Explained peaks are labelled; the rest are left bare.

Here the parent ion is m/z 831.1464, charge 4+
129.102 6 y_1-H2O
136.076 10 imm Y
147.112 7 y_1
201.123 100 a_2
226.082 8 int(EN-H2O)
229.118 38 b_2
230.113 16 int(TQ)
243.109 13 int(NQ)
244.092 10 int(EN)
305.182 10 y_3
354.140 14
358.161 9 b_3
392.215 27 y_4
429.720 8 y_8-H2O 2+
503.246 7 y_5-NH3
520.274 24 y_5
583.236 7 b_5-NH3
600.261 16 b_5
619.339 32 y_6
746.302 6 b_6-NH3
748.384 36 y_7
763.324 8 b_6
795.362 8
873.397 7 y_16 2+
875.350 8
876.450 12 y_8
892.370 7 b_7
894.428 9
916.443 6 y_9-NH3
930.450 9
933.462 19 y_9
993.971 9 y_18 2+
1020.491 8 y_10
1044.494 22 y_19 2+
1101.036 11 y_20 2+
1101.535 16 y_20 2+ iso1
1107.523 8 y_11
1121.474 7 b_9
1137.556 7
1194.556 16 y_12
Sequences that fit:
1. DIENQYETQITQIEH(+57.02)EVSSSGQEVQSSAK (confidence 0.45)
2. DIENQYETQITQIE(+57.02)HEVSSSGQEVQSSAK (confidence 0.15)
3. DIENQYETQITQIEHE(+57.02)VSSSGQEVQSSAK (confidence 0.15)
The doubt is over which residue is modified.
Measured neutral mass: 3320.556 Da

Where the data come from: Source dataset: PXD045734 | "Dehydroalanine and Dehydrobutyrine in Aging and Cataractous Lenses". The sample was obtained from Homo sapiens. Experimental condition: material: lens fiber cells; extract: urea-insoluble fraction; lens region: cortex. Digestion protease: trypsin. Recorded with HCD fragmentation (instrument: Q Exactive).